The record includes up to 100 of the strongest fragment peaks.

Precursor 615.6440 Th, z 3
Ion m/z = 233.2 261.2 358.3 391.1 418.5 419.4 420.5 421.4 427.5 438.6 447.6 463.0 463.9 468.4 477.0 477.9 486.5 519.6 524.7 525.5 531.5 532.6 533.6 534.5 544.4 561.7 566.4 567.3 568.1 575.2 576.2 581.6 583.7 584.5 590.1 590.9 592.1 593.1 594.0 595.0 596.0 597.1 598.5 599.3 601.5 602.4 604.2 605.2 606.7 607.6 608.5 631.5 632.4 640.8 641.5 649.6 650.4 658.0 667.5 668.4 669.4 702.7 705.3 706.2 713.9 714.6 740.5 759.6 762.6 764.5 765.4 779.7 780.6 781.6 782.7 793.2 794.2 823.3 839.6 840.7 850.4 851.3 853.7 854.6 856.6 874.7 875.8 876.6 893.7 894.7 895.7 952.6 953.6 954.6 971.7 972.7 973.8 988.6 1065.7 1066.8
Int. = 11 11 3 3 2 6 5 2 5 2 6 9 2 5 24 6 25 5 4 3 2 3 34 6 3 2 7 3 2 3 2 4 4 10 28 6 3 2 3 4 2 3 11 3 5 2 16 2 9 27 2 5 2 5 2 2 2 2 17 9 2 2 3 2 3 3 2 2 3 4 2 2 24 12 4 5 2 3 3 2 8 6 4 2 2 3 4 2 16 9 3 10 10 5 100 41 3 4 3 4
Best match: ISGSHENQVLITM(ox)TGNK (firm)
Elemental formula: C76H129N23O28S; Precursor mass error: +0.2 ppm; Backbone bonds with an ion: 8 of 16
Fragment ions:
533.6,b_10^2
590.1,b_11^2
780.6,y_7
477.0,b_9^2
667.5,y_6
893.7,y_8
781.6,y_7 isotope
261.2,y_2
952.6,b_9
894.7,y_8 isotope
668.4,y_6 isotope
850.4,b_16^2
566.4,y_5
419.4,y_4
764.5,b_14^2
567.3,y_5 isotope
1065.7,b_10

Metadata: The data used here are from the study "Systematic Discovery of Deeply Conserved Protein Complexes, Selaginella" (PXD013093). The sample was sourced from Selaginella moellendorffii. Experimental condition: run type: fraction series; material: green tissue; extract: native protein extract, size exclusion chromatography; fraction: SEC fraction 30. Protein digestion was performed with trypsin. Run on Orbitrap Fusion Lumos. MS2 resolution: low (0.5 m/z tolerance).